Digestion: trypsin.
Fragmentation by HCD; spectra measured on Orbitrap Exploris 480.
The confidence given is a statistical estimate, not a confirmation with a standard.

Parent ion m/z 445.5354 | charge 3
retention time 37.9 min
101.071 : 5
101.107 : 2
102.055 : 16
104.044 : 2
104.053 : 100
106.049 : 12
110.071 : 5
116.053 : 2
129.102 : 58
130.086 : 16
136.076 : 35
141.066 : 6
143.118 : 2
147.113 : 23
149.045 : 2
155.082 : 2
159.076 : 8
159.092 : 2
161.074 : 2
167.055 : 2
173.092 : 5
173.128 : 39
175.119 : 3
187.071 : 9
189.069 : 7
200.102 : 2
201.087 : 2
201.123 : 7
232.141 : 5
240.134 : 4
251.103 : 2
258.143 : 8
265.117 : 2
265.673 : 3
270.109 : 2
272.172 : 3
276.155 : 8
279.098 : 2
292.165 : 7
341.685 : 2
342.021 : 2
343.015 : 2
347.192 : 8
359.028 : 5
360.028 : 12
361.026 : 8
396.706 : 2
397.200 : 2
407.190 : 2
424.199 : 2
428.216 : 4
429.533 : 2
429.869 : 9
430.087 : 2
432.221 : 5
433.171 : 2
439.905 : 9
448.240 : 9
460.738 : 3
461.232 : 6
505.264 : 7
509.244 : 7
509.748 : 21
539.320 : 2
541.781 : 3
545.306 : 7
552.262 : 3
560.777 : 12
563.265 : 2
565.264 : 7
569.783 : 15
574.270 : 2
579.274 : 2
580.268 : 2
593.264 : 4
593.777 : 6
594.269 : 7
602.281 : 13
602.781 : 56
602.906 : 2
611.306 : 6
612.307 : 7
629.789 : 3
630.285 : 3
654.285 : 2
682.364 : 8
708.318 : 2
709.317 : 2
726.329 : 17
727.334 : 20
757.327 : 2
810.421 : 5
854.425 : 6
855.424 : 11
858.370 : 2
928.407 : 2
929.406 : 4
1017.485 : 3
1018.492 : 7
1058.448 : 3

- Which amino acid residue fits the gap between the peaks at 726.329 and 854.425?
  The difference is 128.096, which corresponds to lysine (K), residue mass 128.095.

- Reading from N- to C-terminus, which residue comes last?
  K, lysine.

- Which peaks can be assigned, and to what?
  147.113	y1+ +K
276.155	y2+ +E
347.192	y3+ +A
448.240	y4+ +T
611.306	y5+ +Y
726.329	y6+ +D
854.425	y7+ +K
1017.485	y8+ +Y
509.244	y8++
602.281	y10++ +GE
189.069	b2+ +MG
129.102	y1-H2O+
130.086	y1-NH3+
258.143	y2-H2O+
708.318	y6-H2O+
161.074	a2+
407.190	int(YKD)
101.107	imm. K
102.055	imm. E
104.053	imm. M
136.076	imm. Y

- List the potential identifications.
  * MGEYKDYTAEK, very strong, 99%